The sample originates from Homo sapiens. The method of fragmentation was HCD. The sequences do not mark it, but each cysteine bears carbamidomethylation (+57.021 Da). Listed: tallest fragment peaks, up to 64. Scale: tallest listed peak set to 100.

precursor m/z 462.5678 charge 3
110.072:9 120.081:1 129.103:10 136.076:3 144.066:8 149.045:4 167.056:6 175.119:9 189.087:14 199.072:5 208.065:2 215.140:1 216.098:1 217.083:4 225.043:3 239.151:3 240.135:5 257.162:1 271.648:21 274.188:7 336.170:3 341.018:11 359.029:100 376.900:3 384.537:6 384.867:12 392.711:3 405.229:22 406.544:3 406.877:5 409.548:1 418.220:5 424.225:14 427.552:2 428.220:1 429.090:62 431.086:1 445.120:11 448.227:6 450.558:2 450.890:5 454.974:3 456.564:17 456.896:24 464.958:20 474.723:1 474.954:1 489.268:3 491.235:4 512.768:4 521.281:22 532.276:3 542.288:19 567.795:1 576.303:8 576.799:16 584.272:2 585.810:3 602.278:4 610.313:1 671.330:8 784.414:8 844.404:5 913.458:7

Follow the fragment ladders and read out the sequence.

For precursor m/z 462.5678 and charge 3+: neutral mass 1384.682 Da.

Reading from the C-terminal end, the y series starts at water plus a proton (19.018):
y1 175.119: +156.101 = R
y2 274.188: +99.069 = V
y3 405.229: +131.041 = M
y4 542.288: +137.059 = H
y5 671.330: +129.042 = E
y6 784.414: +113.084 = L/I
y7 913.458: +129.044 = E
MH+ exceeds the last y ion by 472.23, corresponding to an unread stretch

Beginning at a proton (1.007), read the b ions from the N-terminus:
b2 217.083: +216.076 = perhaps D + T, or E + S (order unknown)
b ion 602.278: +385.195 = an unread stretch
b ion 844.404: +242.126 = perhaps E + L/I, or K + N (order unknown)

Between the cleavages of b 217.083 and y 913.458, by the precursor mass: 256.16 = perhaps K + Q (order unknown)

What the steps support is [216.076 Da][256.16 Da]ELEHMVR; they leave the rest open. L = Leu or Ile.

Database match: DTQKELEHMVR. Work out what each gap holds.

216.076 Da is DT, whose residues add up to 216.075.
256.16 Da is QK, whose residues add up to 256.154.
Calculated mass 1384.677 Da; observed 1384.682 Da.

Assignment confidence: confident, 99%
Labelled peaks: 110.07 [H immonium]; 175.12 [y1]; 189.09 [a2]; 199.07 [b2-H2O]; 217.08 [b2]; 257.16 [y2-NH3]; 271.65 [y4++]; 274.19 [y2]; 336.17 [y5++]; 392.71 [y6++]; 405.23 [y3]; 424.23 [y10+++]; 448.23 [y7-H2O++]; 456.56 [prec-H2O+++]; 456.90 [prec-NH3+++]; 491.24 [b8++]; 512.77 [y8-NH3++]; 521.28 [y8++]; 542.29 [y4]; 576.30 [y9-H2O++]; 576.80 [y9-NH3++]; 584.27 [b5-H2O]; 602.28 [b5]; 671.33 [y5]; 784.41 [y6]; 844.40 [b7]; 913.46 [y7]